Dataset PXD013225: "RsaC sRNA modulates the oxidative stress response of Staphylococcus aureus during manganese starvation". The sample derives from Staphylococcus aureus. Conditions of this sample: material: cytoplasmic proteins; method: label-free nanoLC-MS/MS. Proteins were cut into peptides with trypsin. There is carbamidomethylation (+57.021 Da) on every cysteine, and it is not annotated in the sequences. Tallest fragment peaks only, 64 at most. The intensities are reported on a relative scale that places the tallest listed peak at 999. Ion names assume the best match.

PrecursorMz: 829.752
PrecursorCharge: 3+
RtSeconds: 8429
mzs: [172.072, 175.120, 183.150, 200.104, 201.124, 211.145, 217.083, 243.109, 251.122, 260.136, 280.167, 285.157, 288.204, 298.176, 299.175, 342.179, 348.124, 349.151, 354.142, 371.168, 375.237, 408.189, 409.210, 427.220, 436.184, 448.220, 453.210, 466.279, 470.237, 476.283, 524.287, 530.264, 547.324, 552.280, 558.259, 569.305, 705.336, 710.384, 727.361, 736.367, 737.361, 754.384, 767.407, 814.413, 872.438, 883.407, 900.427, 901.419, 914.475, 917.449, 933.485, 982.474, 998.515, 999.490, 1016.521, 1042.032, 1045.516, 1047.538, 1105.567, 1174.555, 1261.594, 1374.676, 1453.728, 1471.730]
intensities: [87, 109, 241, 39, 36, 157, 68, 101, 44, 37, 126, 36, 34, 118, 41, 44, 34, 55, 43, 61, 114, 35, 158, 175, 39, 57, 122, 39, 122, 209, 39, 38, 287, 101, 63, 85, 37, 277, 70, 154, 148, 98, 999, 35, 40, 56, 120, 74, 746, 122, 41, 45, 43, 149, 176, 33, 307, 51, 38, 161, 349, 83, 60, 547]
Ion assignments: 175.120 [y1 +R]; 288.204 [y2 +L]; 375.237 [y3 +S]; 476.283 [y4 +T]; 547.324 [y5 +A]; 710.384 [y6 +Y]; 767.407 [y7 +G]; 914.475 [y8 +F]; 1045.516 [y9 +M]; 1174.555 [y10 +E]; 1261.594 [y11 +S]; 1374.676 [y12 +L]; 1471.730 [y13 +P]; 736.367 [y13++]; 172.072 [b2 +GN]; 243.109 [b3 +A]; 371.168 [b4 +Q]; 470.237 [b5 +V]; 569.305 [b6 +V]; 754.384 [b8 +NA]; 917.449 [b9 +Y]; 1016.521 [b10 +V]; 1453.728 [y13-H2O]; 727.361 [y13-H2O++]; 354.142 [b4-NH3]; 453.210 [b5-NH3]; 552.280 [b6-NH3]; 737.361 [b8-NH3]; 900.427 [b9-NH3]; 998.515 [b10-H2O]; 999.490 [b10-NH3]; 183.150 [int. PL-CO]; 200.104 [int. AQ]; 201.124 [int. LS]; 211.145 [int. PL]; 217.083 [int. SE]; 280.167 [int. PLS-H2O]; 285.157 [int. VNA]; 298.176 [int. PLS]; 348.124 [int. SEM]; 349.151 [int. NAY]; 427.220 [int. PLSE]; 448.220 [int. VNAY]; 558.259 [int. PLSEM]
Sequences that fit:
  GNAQVVNAYVPLSEMFGYATSLR, probability 99%
Modified residues: none | Explained intensity: 88% | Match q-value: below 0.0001